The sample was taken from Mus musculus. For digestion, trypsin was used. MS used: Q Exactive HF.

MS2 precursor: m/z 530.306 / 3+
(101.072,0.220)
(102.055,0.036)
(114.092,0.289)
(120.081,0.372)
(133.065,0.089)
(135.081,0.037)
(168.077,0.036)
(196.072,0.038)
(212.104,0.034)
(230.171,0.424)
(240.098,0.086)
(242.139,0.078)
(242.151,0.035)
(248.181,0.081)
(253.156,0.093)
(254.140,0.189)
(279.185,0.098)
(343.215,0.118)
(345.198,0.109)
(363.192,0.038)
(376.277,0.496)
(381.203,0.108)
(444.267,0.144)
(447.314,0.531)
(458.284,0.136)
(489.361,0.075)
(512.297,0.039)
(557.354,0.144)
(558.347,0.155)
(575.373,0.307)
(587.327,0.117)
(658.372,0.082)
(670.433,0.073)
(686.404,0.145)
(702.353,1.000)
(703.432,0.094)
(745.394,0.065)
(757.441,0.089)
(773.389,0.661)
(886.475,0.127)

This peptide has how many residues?
The peptide is 10 residues long.

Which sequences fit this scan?
(+229.16)-DLEDALQQAK(+229.16) (prob. 99%)

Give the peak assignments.
immonium Q = 101.072 | immonium E = 102.055 | cleaved tag = 230.171 | internal-LQ = 242.151 | b1 = 345.198 | y1 = 376.277 | y2 = 447.314 | b2 = 458.284 | y3-NH3 = 558.347 | y3 = 575.373 | b3 = 587.327 | y4-NH3 = 686.404 | b4 = 702.353 | y4 = 703.432 | a5 = 745.394 | b5 = 773.389 | b6 = 886.475

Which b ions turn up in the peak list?
b1, b2, b3, b4, b5 and b6.

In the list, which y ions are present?
y1, y2, y3 and y4.

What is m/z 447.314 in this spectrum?
The peak at m/z 447.314 is y2: the last 2 residues (AK), charge 1+.